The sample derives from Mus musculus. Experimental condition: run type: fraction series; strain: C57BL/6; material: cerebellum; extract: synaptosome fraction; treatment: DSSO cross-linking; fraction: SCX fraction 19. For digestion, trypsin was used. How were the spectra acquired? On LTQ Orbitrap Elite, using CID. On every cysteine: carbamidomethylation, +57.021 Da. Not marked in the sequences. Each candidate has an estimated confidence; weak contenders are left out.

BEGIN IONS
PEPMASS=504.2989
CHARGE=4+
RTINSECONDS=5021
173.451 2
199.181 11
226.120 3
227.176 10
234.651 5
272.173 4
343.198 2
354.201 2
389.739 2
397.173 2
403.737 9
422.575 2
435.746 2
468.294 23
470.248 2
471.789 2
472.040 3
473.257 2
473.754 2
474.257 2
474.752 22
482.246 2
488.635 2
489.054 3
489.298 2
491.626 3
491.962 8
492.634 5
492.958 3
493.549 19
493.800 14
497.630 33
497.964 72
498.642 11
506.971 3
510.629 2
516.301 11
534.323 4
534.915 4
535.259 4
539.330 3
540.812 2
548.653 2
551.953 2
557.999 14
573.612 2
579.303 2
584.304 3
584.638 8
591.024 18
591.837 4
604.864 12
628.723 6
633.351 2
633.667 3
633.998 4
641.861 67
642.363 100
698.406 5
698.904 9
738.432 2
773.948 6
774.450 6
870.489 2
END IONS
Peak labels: 272.173 [y2 +PR], 468.294 [y4 +PV], 234.651 [y4^2], 539.330 [y5 +A], 870.489 [y8 +PYA], 435.746 [y8^2], 604.864 [y11^2 +PLK], 488.635 [y13^3 +RV], 534.323 [y14^3 +H], 557.999 [y15^3 +A], 591.024 [y16^3 +V], 628.723 [y17^3 +L], 471.789 [y17^4], 343.198 [b3 +[Carbamyl]-SLV], 354.201 [b6^2 +AHR], 403.737 [b7^2 +V], 738.432 [b13^2], 773.948 [b14^2 +A], 516.301 [b14^3], 548.653 [b15^3 +P], 226.120 [b2-H2O], 472.040 [y17^4 13C], 774.450 [b14^2 13C]
Rank 1: [Carbamyl]-SLVAHRVPLKPYAAPVPR
Confidence: 75%
Observed mass: 2013.166 Da